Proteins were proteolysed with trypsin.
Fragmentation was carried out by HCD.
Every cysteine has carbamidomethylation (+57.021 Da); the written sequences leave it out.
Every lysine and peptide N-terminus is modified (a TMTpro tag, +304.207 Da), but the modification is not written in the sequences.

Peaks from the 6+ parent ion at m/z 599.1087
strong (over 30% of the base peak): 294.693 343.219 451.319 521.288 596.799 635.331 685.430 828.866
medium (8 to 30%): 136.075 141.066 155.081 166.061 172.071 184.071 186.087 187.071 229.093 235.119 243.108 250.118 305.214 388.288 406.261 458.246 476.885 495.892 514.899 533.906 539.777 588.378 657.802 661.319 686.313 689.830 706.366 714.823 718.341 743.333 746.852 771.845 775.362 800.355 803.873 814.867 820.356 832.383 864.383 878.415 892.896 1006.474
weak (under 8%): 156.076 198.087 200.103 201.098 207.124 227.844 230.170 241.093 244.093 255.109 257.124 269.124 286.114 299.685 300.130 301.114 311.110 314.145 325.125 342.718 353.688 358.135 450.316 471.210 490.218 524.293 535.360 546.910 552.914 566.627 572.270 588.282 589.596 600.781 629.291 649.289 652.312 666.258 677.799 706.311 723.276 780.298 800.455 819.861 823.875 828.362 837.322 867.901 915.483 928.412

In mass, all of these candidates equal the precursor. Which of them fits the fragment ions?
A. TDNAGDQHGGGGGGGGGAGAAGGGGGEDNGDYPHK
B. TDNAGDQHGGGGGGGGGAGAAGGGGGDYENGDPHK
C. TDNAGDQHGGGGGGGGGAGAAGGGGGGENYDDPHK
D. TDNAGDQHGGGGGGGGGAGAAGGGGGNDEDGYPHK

TDNAGDQHGGGGGGGGGAGAAGGGGGGENYDDPHK, labeled C.

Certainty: almost certain, 99%
Marked peaks:
136.08  Y immonium
172.07  int. GGG
186.09  int. NA
187.07  int. GE
200.10  int. AGA
207.12  int. PH-CO
229.09  int. GGGG
235.12  int. PH
243.11  int. NAG
244.09  int. DQ
257.12  int. GAGA
294.69  y_2^2
301.11  int. DNA
305.21  intact tag
343.22  y_3^2
358.14  int. DNAG
406.26  b_1
451.32  y_1
458.25  y_5^2
521.29  b_2
539.78  y_6^2
572.27  b_8^2
588.28  y_7-NH3^2
588.38  y_2
596.80  y_7^2
600.78  b_9^2
629.29  b_10^2
635.33  b_3
649.29  b_11-NH3^2
652.31  y_8-H2O^2
657.80  b_11^2
661.32  y_8^2
677.80  b_12-NH3^2
685.43  y_3
686.31  b_12^2
689.83  y_9^2
706.31  b_13-NH3^2
706.37  b_4
714.82  b_13^2
718.34  y_10^2
743.33  b_14^2
746.85  y_11^2
771.85  b_15^2
775.36  y_12^2
800.36  b_16^2
800.46  y_4
803.87  y_13^2
819.86  b_17-H2O^2
820.36  b_17-NH3^2
823.88  y_14-NH3^2
828.87  b_17^2
832.38  y_14^2
864.38  b_18^2
867.90  y_15^2
878.42  b_6
892.90  b_19^2
915.48  y_5
928.41  b_20^2
1006.47  b_7